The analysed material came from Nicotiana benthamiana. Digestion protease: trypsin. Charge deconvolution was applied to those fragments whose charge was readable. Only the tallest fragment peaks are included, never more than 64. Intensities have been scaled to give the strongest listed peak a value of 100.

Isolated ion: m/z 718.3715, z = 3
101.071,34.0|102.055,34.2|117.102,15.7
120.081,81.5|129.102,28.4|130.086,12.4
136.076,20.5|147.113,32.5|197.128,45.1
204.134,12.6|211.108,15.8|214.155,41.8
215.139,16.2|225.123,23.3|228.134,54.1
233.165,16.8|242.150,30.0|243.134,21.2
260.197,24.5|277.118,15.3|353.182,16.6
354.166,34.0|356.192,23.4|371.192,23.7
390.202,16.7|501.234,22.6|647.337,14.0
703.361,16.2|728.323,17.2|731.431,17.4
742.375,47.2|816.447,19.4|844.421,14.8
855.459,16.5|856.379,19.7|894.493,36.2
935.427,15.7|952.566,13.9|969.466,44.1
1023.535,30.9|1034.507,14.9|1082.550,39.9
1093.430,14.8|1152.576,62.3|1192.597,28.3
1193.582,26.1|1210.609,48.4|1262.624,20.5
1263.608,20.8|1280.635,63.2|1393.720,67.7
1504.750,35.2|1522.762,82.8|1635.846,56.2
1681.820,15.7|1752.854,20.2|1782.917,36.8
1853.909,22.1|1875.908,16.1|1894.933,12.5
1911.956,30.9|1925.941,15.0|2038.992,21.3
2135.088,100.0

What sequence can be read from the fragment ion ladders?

The precursor at m/z 718.3715, charge 3+, has a neutral mass of 2152.093 Da.

Reading from the C-terminal end, the y series starts at water plus a proton (19.018):
y1 147.113: +128.095 = K
y2 260.197: +113.084 = L/I
y? 731.431: +471.234 = a gap that this step does not resolve
y? 894.493: +163.062 = Y
y? 1023.535: +129.042 = E
y? 1152.576: +129.041 = E
y? 1280.635: +128.059 = Q
y? 1393.720: +113.085 = L/I
y? 1522.762: +129.042 = E
y? 1635.846: +113.084 = L/I
y? 1782.917: +147.071 = F
y? 1911.956: +129.039 = E
MH+ - last y ion: 241.14 = a gap that fits L/I + Q (order open)

b fragments, read from the N-terminus, starting with one proton (1.007):
b2 242.150: +241.143 = a gap that fits L/I + Q (order open)
b3 371.192: +129.042 = E

From these steps alone: [241.143]EFLELQEEY[471.234]LK. Leu and Ile weigh the same, so both are written L.

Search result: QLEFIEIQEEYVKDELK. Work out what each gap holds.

Gap 241.143 -> QL (241.143)
Gap 471.234 -> VKDE (471.233)
Total: 2152.094 Da calculated, 2152.093 Da from the precursor.

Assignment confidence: very strong, 99%
Peaks accounted for:
101.071 → a(1)
102.055 → E immonium
120.081 → F immonium
129.102 → y(1)-H2O
130.086 → y(1)-NH3
136.076 → Y immonium
147.113 → y(1)
214.155 → a(2)
215.139 → internal-LE-CO
225.123 → b(2)-NH3
242.150 → b(2)
243.134 → internal-LE
260.197 → y(2)
277.118 → internal-EF
353.182 → b(3)-H2O
354.166 → b(3)-NH3
371.192 → b(3)
390.202 → internal-LEF
501.234 → b(4)-NH3
731.431 → y(6)
742.375 → b(6)-H2O
855.459 → b(7)-H2O
894.493 → y(7)
1023.535 → y(8)
1152.576 → y(9)
1262.624 → y(10)-H2O
1263.608 → y(10)-NH3
1280.635 → y(10)
1393.720 → y(11)
1522.762 → y(12)
1635.846 → y(13)
1782.917 → y(14)
1875.908 → b(15)-H2O
1894.933 → y(15)-NH3
1911.956 → y(15)